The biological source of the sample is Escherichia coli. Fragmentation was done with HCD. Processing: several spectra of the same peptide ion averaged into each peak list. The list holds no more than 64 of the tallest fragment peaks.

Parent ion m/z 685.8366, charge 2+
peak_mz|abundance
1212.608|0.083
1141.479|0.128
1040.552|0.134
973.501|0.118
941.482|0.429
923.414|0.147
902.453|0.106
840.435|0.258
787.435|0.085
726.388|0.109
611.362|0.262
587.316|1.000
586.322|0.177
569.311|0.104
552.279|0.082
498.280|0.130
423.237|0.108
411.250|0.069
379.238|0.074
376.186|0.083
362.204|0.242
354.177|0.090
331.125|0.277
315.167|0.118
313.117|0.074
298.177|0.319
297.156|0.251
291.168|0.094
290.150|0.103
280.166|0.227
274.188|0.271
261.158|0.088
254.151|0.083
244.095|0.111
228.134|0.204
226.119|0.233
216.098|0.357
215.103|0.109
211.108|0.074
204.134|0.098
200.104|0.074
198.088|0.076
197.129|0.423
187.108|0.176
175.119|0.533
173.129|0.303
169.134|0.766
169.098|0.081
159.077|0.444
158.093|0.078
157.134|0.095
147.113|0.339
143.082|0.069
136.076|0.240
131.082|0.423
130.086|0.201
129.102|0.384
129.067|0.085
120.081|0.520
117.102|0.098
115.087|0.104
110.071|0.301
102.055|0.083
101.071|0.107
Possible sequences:
1. SAGDVTNDLSHVR - 99%
Elemental formula: C55H91N19O22
Calculated monoisotopic mass: 1369.6586 Da
Explained intensity: 37%
Backbone bonds with an ion: 11 of 12
Protein's organism: Escherichia coli
Stretches of unproven order: S1-A2
Peak assignments: 110.071 -> immonium H | 131.082 -> a2 | 158.093 -> y1-NH3 | 159.077 -> b2 | 175.119 -> y1 | 198.088 -> b3-H2O | 216.098 -> b3 | 244.095 -> int(AGD) | 274.188 -> y2 | 297.156 -> int(VTN-H2O) | 313.117 -> b4-H2O | 315.167 -> int(VTN) | 331.125 -> b4 | 411.250 -> y3 | 498.280 -> y4 | 611.362 -> y5 | 726.388 -> y6 | 840.435 -> y7 | 941.482 -> y8 | 1040.552 -> y9 | 1212.608 -> y11